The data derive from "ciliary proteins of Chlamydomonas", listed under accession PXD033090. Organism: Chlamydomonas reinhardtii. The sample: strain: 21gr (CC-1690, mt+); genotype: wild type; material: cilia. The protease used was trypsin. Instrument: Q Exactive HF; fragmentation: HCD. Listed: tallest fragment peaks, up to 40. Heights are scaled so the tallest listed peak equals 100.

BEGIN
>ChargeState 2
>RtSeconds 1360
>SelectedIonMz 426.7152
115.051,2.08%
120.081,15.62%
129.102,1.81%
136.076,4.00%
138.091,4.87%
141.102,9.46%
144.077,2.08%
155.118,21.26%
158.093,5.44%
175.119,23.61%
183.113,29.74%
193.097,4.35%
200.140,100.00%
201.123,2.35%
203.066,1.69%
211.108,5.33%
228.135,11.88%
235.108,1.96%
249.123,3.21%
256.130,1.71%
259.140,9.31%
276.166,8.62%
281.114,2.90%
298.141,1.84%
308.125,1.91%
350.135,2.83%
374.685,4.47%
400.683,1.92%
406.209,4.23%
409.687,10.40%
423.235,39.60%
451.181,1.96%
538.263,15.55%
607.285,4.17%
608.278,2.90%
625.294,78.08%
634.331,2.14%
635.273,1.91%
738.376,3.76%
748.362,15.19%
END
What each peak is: 175.119 y1, 276.166 y2, 423.235 y3, 538.263 y4, 625.294 y5, 738.376 y6, 228.135 b2, 158.093 y1-NH3, 259.140 y2-NH3, 406.209 y3-NH3, 607.285 y5-H2O, 211.108 b2-NH3, 298.141 b3-NH3, 200.140 a2, 183.113 int(LS-H2O), 201.123 int(LS), 203.066 int(SD), 249.123 int(FT), 350.135 int(SDF), 451.181 int(SDFT), 120.081 imm F
Interpretation: NLSDFTR
ID confidence: very high, 99%
Modifications: none | Molecular formula: C36H57N11O13 | Calculated monoisotopic mass: 851.4137 Da | Bond coverage: 6 of 6 | Observed mass: 851.416 Da | Cleavage: one end was not made by the enzyme | Residues whose order the peaks leave open: none